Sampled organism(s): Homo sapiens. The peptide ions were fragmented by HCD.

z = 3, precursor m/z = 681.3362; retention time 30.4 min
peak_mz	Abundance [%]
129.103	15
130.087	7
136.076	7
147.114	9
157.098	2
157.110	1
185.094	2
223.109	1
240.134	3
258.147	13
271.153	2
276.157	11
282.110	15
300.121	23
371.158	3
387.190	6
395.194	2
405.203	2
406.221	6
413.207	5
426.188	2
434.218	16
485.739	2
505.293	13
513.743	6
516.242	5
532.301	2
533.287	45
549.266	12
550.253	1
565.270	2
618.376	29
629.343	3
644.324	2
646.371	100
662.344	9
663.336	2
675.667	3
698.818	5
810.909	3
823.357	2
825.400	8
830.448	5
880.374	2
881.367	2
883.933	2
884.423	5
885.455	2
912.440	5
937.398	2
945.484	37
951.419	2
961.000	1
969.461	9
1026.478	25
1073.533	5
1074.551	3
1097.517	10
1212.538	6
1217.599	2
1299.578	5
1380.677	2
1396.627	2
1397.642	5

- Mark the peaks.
  y1-H2O	129.103
y1-NH3	130.087
imm. Y	136.076
y1	147.114
internal PS-CO	157.098
internal PS	185.094
y2-H2O	258.147
b2	271.153
y2	276.157
internal PSD-H2O	282.110
internal PSD	300.121
internal PSDA	371.158
y3-H2O	387.190
y3	405.203
a3	406.221
y6^2	413.207
b3	434.218
a4	505.293
y9^2	513.743
b4	533.287
y10^2	549.266
internal YKEE	550.253
a5	618.376
b5-NH3	629.343
y5-H2O	644.324
b5	646.371
y5	662.344
precursor-NH3^3	675.667
y13^2	698.818
y6	825.400
b7	830.448
b16^2	883.933
y7	912.440
b8	945.484
y8	969.461
y9	1026.478
b10	1073.533
y10	1097.517
y11	1212.538
b12	1217.599
y12	1299.578
b13	1380.677
y13	1396.627

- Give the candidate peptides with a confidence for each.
  RNYVLPSDAGGSYKEEEK, very strong, 99%

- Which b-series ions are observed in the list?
  b2, b3, b4, b5, b7, b8, b10, b12, b13 and b16.